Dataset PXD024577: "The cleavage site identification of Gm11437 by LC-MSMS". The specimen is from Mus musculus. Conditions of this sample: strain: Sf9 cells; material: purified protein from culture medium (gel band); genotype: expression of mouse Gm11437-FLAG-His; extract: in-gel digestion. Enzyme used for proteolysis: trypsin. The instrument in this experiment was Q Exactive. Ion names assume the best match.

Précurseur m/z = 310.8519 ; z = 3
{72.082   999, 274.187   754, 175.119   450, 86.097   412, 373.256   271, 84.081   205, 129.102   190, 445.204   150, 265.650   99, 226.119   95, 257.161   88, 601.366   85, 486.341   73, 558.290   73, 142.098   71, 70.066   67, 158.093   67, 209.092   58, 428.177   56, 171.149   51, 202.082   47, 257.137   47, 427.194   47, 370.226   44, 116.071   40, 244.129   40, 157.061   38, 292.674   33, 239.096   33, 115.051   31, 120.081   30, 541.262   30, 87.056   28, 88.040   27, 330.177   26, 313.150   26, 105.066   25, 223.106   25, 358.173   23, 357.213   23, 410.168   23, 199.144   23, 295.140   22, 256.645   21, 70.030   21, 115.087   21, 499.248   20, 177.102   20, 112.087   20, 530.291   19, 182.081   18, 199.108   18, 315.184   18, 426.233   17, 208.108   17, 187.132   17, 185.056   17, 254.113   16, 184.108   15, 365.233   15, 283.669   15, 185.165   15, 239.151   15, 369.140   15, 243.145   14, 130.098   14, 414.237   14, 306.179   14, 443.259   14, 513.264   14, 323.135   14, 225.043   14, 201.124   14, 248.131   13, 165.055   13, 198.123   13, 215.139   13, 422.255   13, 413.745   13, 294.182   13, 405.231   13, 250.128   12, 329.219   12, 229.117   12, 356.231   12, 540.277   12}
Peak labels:
| m/z | ion |
|---|---|
| 72.082 | imm. V |
| 84.081 | imm. K-NH3 |
| 86.097 | imm. L/I |
| 87.056 | imm. N |
| 88.040 | imm. D |
| 112.087 | imm. R-NH3 |
| 158.093 | y1-NH3 |
| 171.149 | int VV-CO |
| 175.119 | y1 |
| 185.056 | b2-NH3 |
| 187.132 | y3^2 |
| 199.144 | int VV |
| 201.124 | int DL-CO |
| 202.082 | b2 |
| 223.106 | b4^2 |
| 229.117 | int DL |
| 243.145 | int NK |
| 244.129 | int KD |
| 257.161 | y2-NH3 |
| 274.187 | y2 |
| 292.674 | y5-NH3^2 |
| 313.150 | b3-NH3 |
| 330.177 | b3 |
| 356.231 | y3-NH3 |
| 357.213 | int KDL |
| 358.173 | int NKD |
| 365.233 | y6^2 |
| 373.256 | y3 |
| 413.745 | y7-NH3^2 |
| 422.255 | y7^2 |
| 427.194 | b4-H2O |
| 428.177 | b4-NH3 |
| 445.204 | b4 |
| 486.341 | y4 |
| 530.291 | a5 |
| 540.277 | b5-H2O |
| 541.262 | b5-NH3 |
| 558.290 | b5 |
| 601.366 | y5 |
Best match: SNKDLVVR - very high, 99%
Monoisotopic mass: 929.5294 Da; Explained intensity: 76%; Species: Mus musculus; Order taken from the database: none